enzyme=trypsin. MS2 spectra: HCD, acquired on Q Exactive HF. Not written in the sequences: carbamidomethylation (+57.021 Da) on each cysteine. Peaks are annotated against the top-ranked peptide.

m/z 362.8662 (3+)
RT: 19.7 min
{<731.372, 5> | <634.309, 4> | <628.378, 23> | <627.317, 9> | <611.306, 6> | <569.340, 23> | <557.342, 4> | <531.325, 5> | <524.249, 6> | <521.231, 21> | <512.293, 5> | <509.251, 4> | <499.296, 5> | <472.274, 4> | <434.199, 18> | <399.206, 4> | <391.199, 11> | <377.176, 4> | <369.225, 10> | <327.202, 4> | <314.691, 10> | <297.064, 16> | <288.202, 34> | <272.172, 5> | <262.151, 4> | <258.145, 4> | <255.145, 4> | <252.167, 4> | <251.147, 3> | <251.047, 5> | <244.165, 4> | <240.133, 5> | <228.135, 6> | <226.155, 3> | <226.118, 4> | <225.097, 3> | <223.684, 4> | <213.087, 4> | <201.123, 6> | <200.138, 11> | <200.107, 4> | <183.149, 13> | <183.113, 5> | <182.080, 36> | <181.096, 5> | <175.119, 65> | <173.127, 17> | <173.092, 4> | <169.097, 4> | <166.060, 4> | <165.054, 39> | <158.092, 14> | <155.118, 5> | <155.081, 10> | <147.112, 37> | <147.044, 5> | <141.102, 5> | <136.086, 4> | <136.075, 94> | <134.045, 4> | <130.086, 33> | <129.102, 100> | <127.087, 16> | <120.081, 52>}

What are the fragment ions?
{"175.119": "y1", "377.176": "y3", "434.199": "y4", "521.231": "y5", "634.309": "y6", "731.372": "y7", "228.135": "b2", "327.202": "b6++", "158.092": "y1-NH3", "200.138": "a2"}

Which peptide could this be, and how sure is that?
#1 NLKPLSGSDR - near certain